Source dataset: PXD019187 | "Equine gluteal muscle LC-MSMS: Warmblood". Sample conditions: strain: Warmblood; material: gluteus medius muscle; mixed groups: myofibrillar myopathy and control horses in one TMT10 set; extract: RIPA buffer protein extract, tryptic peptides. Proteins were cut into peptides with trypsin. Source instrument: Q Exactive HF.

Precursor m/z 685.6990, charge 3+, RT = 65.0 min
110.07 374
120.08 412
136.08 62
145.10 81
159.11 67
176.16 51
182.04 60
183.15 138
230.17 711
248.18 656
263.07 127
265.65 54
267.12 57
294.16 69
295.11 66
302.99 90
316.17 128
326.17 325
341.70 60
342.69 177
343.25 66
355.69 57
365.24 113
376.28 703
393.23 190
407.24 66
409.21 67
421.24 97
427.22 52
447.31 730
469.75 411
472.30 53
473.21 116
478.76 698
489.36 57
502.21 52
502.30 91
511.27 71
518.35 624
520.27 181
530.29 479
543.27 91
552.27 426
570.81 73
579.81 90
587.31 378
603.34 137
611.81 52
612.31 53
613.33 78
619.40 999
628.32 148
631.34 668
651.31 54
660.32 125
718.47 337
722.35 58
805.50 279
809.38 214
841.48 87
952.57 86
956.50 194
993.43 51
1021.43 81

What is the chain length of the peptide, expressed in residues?
14 residues.

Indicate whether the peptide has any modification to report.
Yes. Reportable: a TMT 6/10/11-plex tag on the N-terminus, oxidation on M7 and a TMT 6/10/11-plex tag on K14.

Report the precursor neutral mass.
Applying (m/z − 1.00728) × 3 yields 2054.075 Da.

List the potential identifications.
(tmt)-YHTPLDM(ox)FSVTAAK(tmt)
Reliability: 99%
Not ruled out: nothing close

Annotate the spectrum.
Imm-H 110.07
Imm-F 120.08
Imm-Y 136.08
whole tag 230.17
int DM(ox) 263.07
b2(2+) 265.65
int M(ox)F-CO 267.12
int M(ox)F 295.11
b3(2+) 316.17
int PLD 326.17
b4-H2O(2+) 355.69
a1 365.24
y1 376.28
b1 393.23
b5(2+) 421.24
int TPLD 427.22
y2 447.31
b6-H2O(2+) 469.75
int PLDM(ox) 473.21
b6(2+) 478.76
a2 502.30
y3 518.35
b2 530.29
b7-H2O(2+) 543.27
b7(2+) 552.27
a3 603.34
b3-H2O 613.33
y4 619.40
b3 631.34
b9-H2O(2+) 660.32
y5 718.47
y6 805.50
b5 841.48
y7 952.57
b6 956.50

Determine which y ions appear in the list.
y1, y2, y3, y4, y5, y6 and y7.